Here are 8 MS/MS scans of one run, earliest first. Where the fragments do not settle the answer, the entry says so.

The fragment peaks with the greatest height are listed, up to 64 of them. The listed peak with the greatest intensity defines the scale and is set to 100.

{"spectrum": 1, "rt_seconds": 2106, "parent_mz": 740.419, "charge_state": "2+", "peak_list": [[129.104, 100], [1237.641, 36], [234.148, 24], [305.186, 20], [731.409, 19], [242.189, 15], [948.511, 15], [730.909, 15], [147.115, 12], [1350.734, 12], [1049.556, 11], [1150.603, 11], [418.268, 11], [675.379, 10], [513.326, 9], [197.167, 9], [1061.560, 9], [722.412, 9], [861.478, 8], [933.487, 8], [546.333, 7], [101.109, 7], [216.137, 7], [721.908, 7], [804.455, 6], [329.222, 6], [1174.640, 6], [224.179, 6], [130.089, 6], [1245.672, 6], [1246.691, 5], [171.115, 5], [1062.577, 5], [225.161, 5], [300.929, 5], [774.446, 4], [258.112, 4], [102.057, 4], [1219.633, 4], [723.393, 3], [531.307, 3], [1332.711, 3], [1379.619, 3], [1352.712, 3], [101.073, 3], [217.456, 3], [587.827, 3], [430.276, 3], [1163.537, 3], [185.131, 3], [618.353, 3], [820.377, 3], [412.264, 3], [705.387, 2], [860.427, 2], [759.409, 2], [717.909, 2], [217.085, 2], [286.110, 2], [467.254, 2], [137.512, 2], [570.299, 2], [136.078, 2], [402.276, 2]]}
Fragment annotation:
ion	m/z
y(1)	147.115
y(2)	234.148
y(3)	305.186
y(4)	418.268
y(5)	546.333
y(6)	675.379
y(7)	774.446
y(8)	861.478
y(9)	948.511
y(10)	1049.556
y(11)	1150.603
y(12)	1237.641
y(13)	1350.734
b(2)	242.189
b(3)	329.222
b(4)	430.276
b(6)	618.353
b(7)	705.387
b(8)	804.455
b(9)++	467.254
b(10)	1061.560
b(11)	1174.640
b(11)++	587.827
b(12)	1245.672
b(13)	1332.711
y(1)-H2O	129.104
y(1)-NH3	130.089
y(2)-H2O	216.137
y(12)-H2O	1219.633
b(2)-H2O	224.179
b(2)-NH3	225.161
b(4)-H2O	412.264
a(1)	101.109
a(4)	402.276
p-H2O++	730.909
p-NH3++	731.409
internal-LA	185.131
internal-EQ	258.112
imm(Q)	101.073
imm(E)	102.057
Candidate sequences:
1. KLSTTSSVEQLASK at M+1 | 0.99

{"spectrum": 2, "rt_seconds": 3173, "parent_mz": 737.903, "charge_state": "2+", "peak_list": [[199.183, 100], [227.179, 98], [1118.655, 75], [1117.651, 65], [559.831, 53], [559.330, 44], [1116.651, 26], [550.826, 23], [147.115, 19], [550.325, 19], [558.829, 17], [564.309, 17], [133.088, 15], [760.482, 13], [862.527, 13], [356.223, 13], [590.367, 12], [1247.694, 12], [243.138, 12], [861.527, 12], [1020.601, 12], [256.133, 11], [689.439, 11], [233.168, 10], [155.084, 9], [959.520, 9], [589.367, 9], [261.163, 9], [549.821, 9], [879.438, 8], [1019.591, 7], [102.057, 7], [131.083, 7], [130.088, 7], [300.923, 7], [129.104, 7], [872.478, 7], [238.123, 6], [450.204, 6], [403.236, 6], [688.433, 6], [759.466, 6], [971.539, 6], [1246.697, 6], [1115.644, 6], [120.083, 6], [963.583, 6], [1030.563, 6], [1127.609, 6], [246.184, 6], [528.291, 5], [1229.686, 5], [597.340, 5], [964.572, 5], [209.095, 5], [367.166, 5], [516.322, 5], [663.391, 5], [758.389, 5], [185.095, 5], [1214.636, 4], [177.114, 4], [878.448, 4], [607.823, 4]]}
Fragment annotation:
ion	m/z
y(1)	147.115
y(9)	959.520
y(10)	1030.563
y(11)	1127.609
y(11)++	564.309
y(12)	1214.636
y(12)++	607.823
b(2)	261.163
y(1)-H2O	129.104
y(1)-NH3	130.088
a(2)	233.168
imm(E)	102.057
imm(F)	120.083
Candidate sequences:
1. LFSPAN[Deamidated]GEVIAIDK | 0.55

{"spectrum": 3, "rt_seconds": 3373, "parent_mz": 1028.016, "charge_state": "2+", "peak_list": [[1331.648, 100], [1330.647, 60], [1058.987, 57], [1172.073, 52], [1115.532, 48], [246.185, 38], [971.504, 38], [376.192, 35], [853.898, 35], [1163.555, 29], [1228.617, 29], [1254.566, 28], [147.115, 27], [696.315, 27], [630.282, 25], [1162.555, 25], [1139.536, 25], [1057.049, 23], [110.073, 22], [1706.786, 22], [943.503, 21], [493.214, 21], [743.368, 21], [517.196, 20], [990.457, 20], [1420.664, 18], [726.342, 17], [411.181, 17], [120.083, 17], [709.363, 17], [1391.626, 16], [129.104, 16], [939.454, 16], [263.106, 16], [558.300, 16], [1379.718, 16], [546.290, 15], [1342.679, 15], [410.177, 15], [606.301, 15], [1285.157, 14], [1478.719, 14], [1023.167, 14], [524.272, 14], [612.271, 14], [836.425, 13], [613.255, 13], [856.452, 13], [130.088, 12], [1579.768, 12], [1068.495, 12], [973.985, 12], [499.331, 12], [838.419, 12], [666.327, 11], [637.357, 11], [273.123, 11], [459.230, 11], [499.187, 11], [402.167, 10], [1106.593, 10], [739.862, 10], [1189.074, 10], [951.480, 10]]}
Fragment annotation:
ion	m/z
y(1)	147.115
y(2)	246.185
y(7)	836.425
b(2)	263.106
b(3)	376.192
y(1)-H2O	129.104
y(1)-NH3	130.088
b(5)-H2O	558.300
imm(F)	120.083
Candidate sequences:
1. FDIVTFPAPDN[Deamidated]PSENYVK at M+1 | 0.45
2. FDIVTFPAPDNPSENYVK at M+2 | 0.35
3. FDIVTFPAPDNPSEN[Deamidated]YVK at M+1 | 0.05
A deamidated peptide is hard to tell from a heavier isotope of the unmodified one.

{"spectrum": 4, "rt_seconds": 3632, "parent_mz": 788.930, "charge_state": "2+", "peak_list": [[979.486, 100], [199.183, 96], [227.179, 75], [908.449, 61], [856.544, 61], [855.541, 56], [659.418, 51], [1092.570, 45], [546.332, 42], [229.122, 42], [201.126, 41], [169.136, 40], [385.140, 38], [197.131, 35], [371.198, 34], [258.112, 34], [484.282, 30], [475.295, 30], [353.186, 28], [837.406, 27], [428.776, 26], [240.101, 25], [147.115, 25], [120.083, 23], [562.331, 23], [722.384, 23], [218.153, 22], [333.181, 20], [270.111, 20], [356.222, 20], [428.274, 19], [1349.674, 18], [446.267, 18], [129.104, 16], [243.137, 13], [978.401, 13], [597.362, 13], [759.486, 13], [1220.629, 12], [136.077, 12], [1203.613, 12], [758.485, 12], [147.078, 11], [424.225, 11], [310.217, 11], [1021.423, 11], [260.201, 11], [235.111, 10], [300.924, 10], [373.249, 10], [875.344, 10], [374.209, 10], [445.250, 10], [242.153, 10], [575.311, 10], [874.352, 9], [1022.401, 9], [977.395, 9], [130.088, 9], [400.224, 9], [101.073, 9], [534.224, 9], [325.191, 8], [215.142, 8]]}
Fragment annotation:
ion	m/z
y(1)	147.115
y(2)	218.153
y(3)	333.181
y(4)	446.267
y(5)	575.311
y(6)	722.384
y(7)	837.406
y(8)	908.449
y(9)	979.486
y(10)	1092.570
y(11)	1220.629
y(12)	1349.674
b(2)	227.179
b(3)	356.222
b(4)	484.282
y(1)-H2O	129.104
y(1)-NH3	130.088
y(2)-NH3	201.126
y(11)-NH3	1203.613
a(2)	199.183
internal-LE-CO	215.142
internal-LD	229.122
internal-EQ-H2O	240.101
internal-QL	242.153
internal-LE	243.137
internal-EQ	258.112
internal-LEQ-H2O	353.186
internal-LEQ	371.198
imm(Q)	101.073
imm(F)	120.083
Candidate sequences:
1. LLEQLAADFELDAK at M+1 | 0.99

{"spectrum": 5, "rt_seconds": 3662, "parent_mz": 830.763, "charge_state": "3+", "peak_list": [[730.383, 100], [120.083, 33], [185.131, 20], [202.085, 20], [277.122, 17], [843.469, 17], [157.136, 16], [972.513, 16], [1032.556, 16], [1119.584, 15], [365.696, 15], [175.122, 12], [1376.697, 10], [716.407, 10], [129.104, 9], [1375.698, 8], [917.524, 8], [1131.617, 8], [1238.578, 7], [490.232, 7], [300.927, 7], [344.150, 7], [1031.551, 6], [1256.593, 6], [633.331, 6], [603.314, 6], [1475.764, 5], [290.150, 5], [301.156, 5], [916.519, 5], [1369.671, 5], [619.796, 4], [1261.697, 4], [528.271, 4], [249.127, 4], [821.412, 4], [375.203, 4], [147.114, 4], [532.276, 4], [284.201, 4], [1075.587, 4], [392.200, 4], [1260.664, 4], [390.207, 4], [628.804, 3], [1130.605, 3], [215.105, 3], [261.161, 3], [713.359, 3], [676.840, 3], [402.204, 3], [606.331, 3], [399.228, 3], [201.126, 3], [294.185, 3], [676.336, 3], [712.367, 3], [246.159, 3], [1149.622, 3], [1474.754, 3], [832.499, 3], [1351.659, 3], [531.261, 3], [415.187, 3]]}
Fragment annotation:
ion	m/z
y(1)	175.122
y(2)	290.150
y(4)	532.276
y(5)	633.331
y(6)	730.383
y(6)++	365.696
y(7)	843.469
y(8)	972.513
y(9)	1119.584
b(2)	202.085
b(3)	301.156
b(4)	402.204
b(11)	1256.593
b(11)++	628.804
b(12)	1369.671
y(6)-H2O	712.367
y(6)-NH3	713.359
b(5)-H2O	531.261
b(11)-H2O	1238.578
b(11)-H2O++	619.796
b(12)-H2O++	676.336
internal-VT	201.126
internal-TF	249.127
internal-FE	277.122
internal-IFE	390.207
imm(F)	120.083
b(12)-H2O++ isotope	676.840
Candidate sequences:
1. SNVTFTKEDFSIFEIPTLEDR at M+2 | 0.99

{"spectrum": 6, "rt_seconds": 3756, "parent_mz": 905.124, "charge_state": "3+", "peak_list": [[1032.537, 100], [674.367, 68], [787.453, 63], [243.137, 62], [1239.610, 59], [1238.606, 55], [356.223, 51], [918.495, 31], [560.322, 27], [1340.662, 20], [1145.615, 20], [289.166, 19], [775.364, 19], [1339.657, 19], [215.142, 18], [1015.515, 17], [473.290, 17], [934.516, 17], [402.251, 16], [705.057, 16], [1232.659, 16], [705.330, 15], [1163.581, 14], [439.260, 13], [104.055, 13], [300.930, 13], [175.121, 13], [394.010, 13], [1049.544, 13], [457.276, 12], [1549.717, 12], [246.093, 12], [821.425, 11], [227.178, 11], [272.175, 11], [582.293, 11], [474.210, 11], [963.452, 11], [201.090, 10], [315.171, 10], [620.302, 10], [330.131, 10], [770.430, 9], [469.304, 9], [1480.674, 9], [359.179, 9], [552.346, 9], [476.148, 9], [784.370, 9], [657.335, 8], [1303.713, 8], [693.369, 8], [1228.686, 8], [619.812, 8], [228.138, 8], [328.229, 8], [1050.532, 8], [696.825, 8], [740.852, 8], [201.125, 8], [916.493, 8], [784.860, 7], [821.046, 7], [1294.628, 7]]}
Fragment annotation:
ion	m/z
y(1)	175.121
y(2)	289.166
y(3)	402.251
y(4)	473.290
y(5)	560.322
y(6)	674.367
y(7)	787.453
y(8)	918.495
y(9)	1032.537
y(10)	1145.615
y(11)	1232.659
b(2)	201.090
b(3)	330.131
b(6)	693.369
b(7)	821.425
b(8)	934.516
b(9)	1049.544
b(10)	1163.581
b(10)++	582.293
b(11)	1294.628
b(12)++	705.330
b(13)	1480.674
b(13)++	740.852
b(14)++	784.370
b(17)++	963.452
y(6)-NH3	657.335
y(7)-NH3	770.430
y(9)-NH3	1015.515
b(8)-H2O	916.493
b(12)-NH3++	696.825
b(14)-H2O	1549.717
b(14)-H2O++	775.364
internal-SI	201.125
internal-EI-CO	215.142
internal-IL	227.178
internal-IN	228.138
internal-EI	243.137
internal-NM	246.093
internal-SIN	315.171
internal-EIL	356.223
internal-INM	359.179
internal-IDNM	474.210
internal-DNMD	476.148
imm(M)	104.055
Candidate sequences:
1. EAEILHQIDNMDASINMLNSALNR at M+1 | 0.99

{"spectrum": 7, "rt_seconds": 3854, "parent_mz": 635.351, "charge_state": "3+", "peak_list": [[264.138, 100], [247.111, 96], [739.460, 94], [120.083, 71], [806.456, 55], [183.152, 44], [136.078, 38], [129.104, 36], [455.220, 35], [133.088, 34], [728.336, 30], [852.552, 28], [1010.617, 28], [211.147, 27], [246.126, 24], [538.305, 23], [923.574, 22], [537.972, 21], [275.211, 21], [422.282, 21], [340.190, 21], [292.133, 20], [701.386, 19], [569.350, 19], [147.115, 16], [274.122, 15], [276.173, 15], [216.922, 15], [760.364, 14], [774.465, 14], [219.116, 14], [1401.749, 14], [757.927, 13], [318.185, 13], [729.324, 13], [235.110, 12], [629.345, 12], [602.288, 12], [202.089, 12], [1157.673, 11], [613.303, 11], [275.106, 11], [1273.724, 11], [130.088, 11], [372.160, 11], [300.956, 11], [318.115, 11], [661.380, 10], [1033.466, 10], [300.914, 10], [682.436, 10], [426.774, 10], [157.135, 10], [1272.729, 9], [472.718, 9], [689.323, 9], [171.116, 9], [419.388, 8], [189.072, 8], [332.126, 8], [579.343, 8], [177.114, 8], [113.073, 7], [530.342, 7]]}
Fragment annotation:
ion	m/z
y(1)	147.115
y(2)	275.211
y(3)	422.282
y(4)	569.350
y(5)	682.436
y(6)	739.460
y(7)	852.552
y(7)++	426.774
y(8)	923.574
y(9)	1010.617
y(10)	1157.673
y(10)++	579.343
y(11)	1272.729
y(12)	1401.749
y(12)++	701.386
y(13)++	757.927
y(14)++	806.456
y(14)+++	537.972
b(2)	292.133
y(1)-H2O	129.104
y(1)-NH3	130.088
b(2)-H2O	274.122
b(2)-NH3	275.106
b(3)-NH3	372.160
b(5)-H2O	613.303
b(6)-H2O	728.336
b(6)-NH3	729.324
b(9)-H2O	1033.466
a(2)	264.138
p-NH3+++	629.345
internal-IG	171.116
internal-PL-CO	183.152
internal-PL	211.147
internal-FS	235.110
internal-FK	276.173
internal-GLF	318.185
internal-PLE	340.190
internal-PLED	455.220
internal-PLEDF	602.288
internal-PLEDFS	689.323
imm(F)	120.083
imm(Y)	136.078
y(14)+++ isotope	538.305
y(11) isotope	1273.724
Candidate sequences:
1. QYPLEDFSAIGLFFKK at M+1 | 0.99

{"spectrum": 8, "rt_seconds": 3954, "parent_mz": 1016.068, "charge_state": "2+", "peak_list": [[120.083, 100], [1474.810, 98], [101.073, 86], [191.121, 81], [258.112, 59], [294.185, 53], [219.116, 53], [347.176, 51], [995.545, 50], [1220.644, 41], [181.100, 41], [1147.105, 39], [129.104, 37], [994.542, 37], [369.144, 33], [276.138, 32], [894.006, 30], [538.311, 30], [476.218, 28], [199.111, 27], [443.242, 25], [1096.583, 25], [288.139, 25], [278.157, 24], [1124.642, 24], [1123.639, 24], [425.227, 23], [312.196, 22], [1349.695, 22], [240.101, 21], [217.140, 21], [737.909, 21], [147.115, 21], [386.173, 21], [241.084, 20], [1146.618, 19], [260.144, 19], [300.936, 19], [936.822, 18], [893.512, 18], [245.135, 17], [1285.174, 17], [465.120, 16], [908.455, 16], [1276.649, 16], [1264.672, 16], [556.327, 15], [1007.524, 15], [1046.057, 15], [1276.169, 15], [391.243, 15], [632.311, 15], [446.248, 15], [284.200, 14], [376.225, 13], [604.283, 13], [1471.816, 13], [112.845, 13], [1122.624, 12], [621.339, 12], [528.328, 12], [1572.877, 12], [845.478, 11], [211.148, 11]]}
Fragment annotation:
ion	m/z
y(1)	147.115
y(4)	446.248
y(6)	632.311
y(8)	908.455
y(9)	1007.524
y(12)	1264.672
y(14)	1474.810
y(14)++	737.909
y(17)++	893.512
b(2)	245.135
b(4)	443.242
b(5)	556.327
y(1)-H2O	129.104
b(4)-H2O	425.227
b(5)-H2O	538.311
a(2)	217.140
a(5)	528.328
imm(Q)	101.073
y(17)++ isotope	894.006
Candidate sequences:
1. MLPTLPIGSIVYLADGNQK at M+1 | 0.90

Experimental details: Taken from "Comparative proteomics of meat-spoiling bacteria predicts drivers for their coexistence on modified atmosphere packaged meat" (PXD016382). Experimental condition: material: bacterial cells; medium: meat simulation medium; time: exponential growth phase. Proteolytic enzyme: trypsin. How were the spectra acquired? On Q Exactive HF-X, using HCD.